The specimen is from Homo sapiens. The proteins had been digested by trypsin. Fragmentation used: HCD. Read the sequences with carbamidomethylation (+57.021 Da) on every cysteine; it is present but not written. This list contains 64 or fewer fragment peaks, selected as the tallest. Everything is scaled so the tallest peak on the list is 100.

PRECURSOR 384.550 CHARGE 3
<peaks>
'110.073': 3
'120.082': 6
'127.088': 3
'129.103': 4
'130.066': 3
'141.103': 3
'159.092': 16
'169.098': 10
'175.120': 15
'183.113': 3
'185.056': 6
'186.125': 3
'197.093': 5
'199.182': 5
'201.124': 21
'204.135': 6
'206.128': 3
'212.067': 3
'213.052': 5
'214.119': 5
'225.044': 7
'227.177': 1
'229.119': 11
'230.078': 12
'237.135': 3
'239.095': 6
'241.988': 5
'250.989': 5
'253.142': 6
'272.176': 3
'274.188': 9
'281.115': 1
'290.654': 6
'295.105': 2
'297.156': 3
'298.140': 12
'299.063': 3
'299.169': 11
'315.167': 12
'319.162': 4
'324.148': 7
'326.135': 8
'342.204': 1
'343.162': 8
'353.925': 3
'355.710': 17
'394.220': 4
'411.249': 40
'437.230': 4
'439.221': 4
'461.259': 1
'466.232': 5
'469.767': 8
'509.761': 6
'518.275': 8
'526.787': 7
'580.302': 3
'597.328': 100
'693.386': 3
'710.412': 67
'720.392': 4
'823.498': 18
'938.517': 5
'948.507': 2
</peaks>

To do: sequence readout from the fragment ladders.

The uncharged mass of the precursor at m/z 384.550 (3+) is 1150.628 Da.

y ions in order from the C-terminus, measured from water plus a proton (19.018):
y1 175.120: +156.102 = R
y2 274.188: +99.068 = V
y3 411.249: +137.061 = H
y4 597.328: +186.079 = W
y5 710.412: +113.084 = L/I
y6 823.498: +113.086 = L/I
y7 938.517: +115.019 = a gap consistent with D
Spacing between the final y ion and MH+: 213.12 = perhaps G + R, or N + V (order unknown)

So far the sequence reads {213.12}{115.019}LLWHVR, with masses in place of the unread parts. Each L may be isoleucine.

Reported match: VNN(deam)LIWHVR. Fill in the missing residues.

Gap 213.12 -> VN (213.111)
Gap 115.019 -> N(deam) (115.027)
The whole peptide comes to 1150.625 Da, against 1150.628 measured.

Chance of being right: 99%
Peak assignments: 175.120 y1 | 274.188 y2 | 411.249 y3 | 206.128 y3++ | 597.328 y4 | 299.169 y4++ | 710.412 y5 | 355.710 y5++ | 823.498 y6 | 938.517 y7 | 469.767 y7++ | 526.787 y8++ | 214.119 b2 | 394.220 y3-NH3 | 580.302 y4-NH3 | 290.654 y4-NH3++ | 693.386 y5-NH3 | 518.275 y8-NH3++ | 197.093 b2-NH3 | 186.125 a2 | 199.182 int LI-CO | 201.124 int N(deam)L-CO | 227.177 int LI | 229.119 int N(deam)L | 230.078 int NN(deam) | 237.135 int HV | 324.148 int WH | 342.204 int N(deam)LI | 343.162 int NN(deam)L | 437.230 int IWH | 110.073 Imm-H | 159.092 Imm-W